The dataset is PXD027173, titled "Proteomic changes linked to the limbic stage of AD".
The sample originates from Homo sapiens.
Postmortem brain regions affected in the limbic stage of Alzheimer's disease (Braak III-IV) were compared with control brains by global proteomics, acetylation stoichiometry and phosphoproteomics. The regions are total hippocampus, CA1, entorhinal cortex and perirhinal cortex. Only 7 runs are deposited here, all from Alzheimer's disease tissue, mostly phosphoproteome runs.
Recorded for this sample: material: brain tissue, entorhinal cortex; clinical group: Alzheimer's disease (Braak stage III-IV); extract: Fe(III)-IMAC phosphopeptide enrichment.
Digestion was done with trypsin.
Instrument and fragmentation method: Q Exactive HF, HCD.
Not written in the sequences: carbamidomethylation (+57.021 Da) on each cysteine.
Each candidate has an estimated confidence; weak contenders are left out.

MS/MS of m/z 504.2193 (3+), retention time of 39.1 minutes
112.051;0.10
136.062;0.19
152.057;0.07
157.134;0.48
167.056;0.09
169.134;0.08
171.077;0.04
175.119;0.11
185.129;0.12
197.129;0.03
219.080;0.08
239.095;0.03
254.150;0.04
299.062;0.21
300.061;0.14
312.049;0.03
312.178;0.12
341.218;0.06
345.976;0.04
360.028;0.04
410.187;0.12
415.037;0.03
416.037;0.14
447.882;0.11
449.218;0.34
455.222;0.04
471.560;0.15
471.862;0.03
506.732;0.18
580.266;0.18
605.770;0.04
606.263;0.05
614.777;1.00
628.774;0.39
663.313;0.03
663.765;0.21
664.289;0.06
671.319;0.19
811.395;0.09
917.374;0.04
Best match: ALS[Phospho]FDNRGEEHR
Confidence: high
Modified residues: phosphorylation on S3 | Molecular formula: C59H92N21O24P | Backbone bonds with an ion: 6 of 11 | Measured neutral mass: 1509.636 Da
What each peak is: 175.119 -> y1 +R, 312.178 -> y2 +H, 449.218 -> y7++, 506.732 -> y8++ +D, 580.266 -> y9++ +F, 663.765 -> y10++ +S[Phospho], 185.129 -> b2 +AL, 614.777 -> y10-H3PO4++, 671.319 -> y11-H3PO4++, 254.150 -> b3-H3PO4, 157.134 -> a2, 471.560 -> precursor-H3PO4+++